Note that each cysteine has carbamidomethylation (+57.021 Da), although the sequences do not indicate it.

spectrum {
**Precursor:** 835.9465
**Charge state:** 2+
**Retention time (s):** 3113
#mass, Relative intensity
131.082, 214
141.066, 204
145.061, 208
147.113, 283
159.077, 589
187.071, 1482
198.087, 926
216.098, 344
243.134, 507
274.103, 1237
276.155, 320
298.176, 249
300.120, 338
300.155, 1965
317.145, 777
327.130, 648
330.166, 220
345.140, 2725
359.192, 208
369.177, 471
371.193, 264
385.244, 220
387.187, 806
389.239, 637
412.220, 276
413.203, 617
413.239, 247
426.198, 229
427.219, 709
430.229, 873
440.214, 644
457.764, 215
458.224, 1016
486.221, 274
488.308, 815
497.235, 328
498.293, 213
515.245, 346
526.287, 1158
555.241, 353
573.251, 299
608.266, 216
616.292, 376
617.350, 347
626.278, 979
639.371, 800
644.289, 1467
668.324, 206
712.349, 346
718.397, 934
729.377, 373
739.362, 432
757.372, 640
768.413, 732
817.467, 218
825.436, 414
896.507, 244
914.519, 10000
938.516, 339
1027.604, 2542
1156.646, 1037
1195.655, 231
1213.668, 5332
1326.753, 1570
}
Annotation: 147.113 = y1, 276.155 = y2, 389.239 = y3, 488.308 = y4, 617.350 = y5, 718.397 = y6, 817.467 = y7, 914.519 = y8, 457.764 = y8^2, 1027.604 = y9, 1156.646 = y10, 1213.668 = y11, 1326.753 = y12, 159.077 = b2, 216.098 = b3, 345.140 = b4, 458.224 = b5, 515.245 = b6, 644.289 = b7, 757.372 = b8, 896.507 = y8-18, 1195.655 = y11-18, 141.066 = b2-18, 198.087 = b3-18, 327.130 = b4-18, 440.214 = b5-18, 497.235 = b6-18, 626.278 = b7-18, 739.362 = b8-18, 131.082 = a2, 317.145 = a4, 430.229 = a5, 616.292 = a7, 729.377 = a8, 145.061 = SG internal, 187.071 = GE internal, 243.134 = EL internal, 274.103 = SGE internal, 298.176 = PVT internal, 300.155 = GEL internal, 330.166 = VTE internal, 387.187 = SGEL internal, 413.239 = LGEI internal, 427.219 = PVTE internal, 526.287 = PVTEV internal, 639.371 = PVTEVL internal
First choice: ASGELGEIPVTEVLEK (99%)
Matched intensity: 89%; Cleavages seen: 14 of 15; From protein: Threonine--tRNA ligase (thrS, Q55806); Location: 577-592; Organism: Synechocystis sp.; Neutral mass: 1669.878 Da; Order not fixed by the main ion series: A1-S2

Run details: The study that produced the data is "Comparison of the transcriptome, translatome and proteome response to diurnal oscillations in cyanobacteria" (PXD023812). The sample material stems from Synechocystis sp. PCC 6803 substr. GT-I. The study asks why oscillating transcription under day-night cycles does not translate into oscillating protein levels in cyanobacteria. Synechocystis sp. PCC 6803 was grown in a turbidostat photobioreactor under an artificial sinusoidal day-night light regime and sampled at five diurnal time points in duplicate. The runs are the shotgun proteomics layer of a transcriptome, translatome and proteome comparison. Conditions of this sample: strain: PCC 6803 substrain GT-I; material: cells; medium: BG-11; setting: turbidostat photobioreactor, artificial day-night light regime, 7% CO2. Proteins were proteolysed with trypsin. Fragmentation was carried out by HCD, with Q Exactive HF as the instrument.